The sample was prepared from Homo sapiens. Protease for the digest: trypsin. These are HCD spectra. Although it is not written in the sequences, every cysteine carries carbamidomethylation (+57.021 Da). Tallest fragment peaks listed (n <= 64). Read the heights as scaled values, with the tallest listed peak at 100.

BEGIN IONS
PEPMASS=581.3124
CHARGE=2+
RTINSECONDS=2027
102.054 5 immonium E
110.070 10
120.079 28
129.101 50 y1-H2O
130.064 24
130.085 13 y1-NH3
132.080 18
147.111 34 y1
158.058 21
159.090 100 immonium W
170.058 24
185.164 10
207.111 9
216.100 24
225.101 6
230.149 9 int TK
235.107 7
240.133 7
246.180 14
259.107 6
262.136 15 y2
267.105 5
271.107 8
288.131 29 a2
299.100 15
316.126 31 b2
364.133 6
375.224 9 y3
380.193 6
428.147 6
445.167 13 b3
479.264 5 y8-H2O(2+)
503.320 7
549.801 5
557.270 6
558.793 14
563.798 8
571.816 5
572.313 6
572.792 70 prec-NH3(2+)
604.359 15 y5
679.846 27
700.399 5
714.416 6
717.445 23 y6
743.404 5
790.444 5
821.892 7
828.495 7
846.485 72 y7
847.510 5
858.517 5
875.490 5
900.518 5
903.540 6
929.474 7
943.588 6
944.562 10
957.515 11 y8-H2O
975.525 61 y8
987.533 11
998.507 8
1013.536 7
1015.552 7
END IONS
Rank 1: WEELTKLDK
How sure: very high
Other contenders: none found
Formula: C53H84N12O17
Precursor error: +2.2 ppm
Intensity explained: 56%
Backbone bonds with an ion: 7 of 8
Source protein: Synemin (SYNM, O15061)
Position in protein: 539-547
Protein's organism: Homo sapiens
Observed mass: 1160.610 Da